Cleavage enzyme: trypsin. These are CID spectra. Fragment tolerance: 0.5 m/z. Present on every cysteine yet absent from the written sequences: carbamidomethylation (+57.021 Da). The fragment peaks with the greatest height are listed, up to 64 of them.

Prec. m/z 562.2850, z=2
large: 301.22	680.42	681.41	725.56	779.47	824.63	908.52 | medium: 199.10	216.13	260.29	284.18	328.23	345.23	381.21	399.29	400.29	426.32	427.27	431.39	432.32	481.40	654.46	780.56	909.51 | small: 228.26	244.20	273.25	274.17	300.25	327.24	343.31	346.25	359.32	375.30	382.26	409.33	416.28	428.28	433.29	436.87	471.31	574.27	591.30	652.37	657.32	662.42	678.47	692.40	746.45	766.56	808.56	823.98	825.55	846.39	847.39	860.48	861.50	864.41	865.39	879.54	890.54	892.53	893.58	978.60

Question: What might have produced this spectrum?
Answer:
* TNEVFTGDIK (99%)

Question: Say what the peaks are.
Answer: 260.29: y2; 375.30: y3; 432.32: y4; 680.42: y6; 779.47: y7; 908.52: y8; 216.13: b2; 345.23: b3; 591.30: b5; 692.40: b6; 864.41: b8; 662.42: y6-H2O; 890.54: y8-H2O; 199.10: b2-NH3; 327.24: b3-H2O; 328.23: b3-NH3; 426.32: b4-H2O; 427.27: b4-NH3; 846.39: b8-H2O; 416.28: a4; 428.28: b4-NH3 iso1; 433.29: y4 iso1; 681.41: y6 iso1; 780.56: y7 iso1; 865.39: b8 iso1; 909.51: y8 iso1

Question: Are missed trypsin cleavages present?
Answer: No site was missed.

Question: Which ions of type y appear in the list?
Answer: y2, y3, y4, y6, y7 and y8.